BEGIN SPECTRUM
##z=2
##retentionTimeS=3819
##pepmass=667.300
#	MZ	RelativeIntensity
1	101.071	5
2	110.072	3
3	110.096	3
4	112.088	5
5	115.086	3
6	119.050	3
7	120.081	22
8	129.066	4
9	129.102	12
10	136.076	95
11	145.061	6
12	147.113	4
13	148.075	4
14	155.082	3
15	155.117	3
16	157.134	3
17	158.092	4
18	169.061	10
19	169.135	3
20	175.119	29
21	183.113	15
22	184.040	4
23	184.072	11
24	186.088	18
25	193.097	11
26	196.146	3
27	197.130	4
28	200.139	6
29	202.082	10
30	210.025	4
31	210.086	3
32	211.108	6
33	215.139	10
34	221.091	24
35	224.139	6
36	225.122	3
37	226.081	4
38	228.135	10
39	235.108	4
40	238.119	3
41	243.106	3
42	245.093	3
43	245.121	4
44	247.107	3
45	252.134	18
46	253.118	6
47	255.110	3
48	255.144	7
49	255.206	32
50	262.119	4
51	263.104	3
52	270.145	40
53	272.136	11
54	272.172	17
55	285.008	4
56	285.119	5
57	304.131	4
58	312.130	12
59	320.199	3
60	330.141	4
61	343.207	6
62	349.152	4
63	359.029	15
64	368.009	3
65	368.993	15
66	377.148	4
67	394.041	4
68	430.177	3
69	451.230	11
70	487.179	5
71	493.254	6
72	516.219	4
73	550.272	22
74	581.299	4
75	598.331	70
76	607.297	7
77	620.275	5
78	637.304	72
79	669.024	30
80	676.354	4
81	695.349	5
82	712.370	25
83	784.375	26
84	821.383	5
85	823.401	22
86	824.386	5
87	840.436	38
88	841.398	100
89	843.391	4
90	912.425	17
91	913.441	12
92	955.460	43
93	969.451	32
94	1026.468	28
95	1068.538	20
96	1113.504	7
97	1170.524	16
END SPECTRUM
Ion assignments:
841.398  y_8+
136.076  immonium Y
637.304  y_6+
969.451  y_10+
175.119  y_1+
1026.468  y_11+
784.375  y_7+
221.091  b_2+
120.081  immonium F
550.272  y_5+
186.088  GGA internal
912.425  y_9+
1170.524  y_13+
193.097  a_2+
272.136  y_2-NH3+
184.072  GSG-H2O internal
202.082  GSG internal
1113.504  y_12+
145.061  GS internal
493.254  y_4+
620.275  y_6-NH3+
101.071  GA-CO internal
112.088  immonium R-NH3
129.066  GA internal
262.119  FN internal
158.092  y_1-NH3+
349.152  GFSG internal
235.108  FS internal
243.106  GGAG internal
Best hit: YGSGGAGFSGGFNR
P(correct): 0.99
Chemical formula: C58H80N18O19
Share of listed intensity explained: 47%
Cleavages seen: 11 of 13
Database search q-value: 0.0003
Order not shown by the fragments: G11-N13

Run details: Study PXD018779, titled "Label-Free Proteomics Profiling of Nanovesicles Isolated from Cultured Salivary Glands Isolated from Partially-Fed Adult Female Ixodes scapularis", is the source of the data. This one is from Ixodes scapularis. The sample: material: salivary gland extracellular vesicles; time: partially fed adult female, 24 hours ex vivo culture; medium: L15C300 vesicle-free medium; extract: sucrose gradient vesicle fraction. Digested with trypsin. Instrument | Q Exactive HF.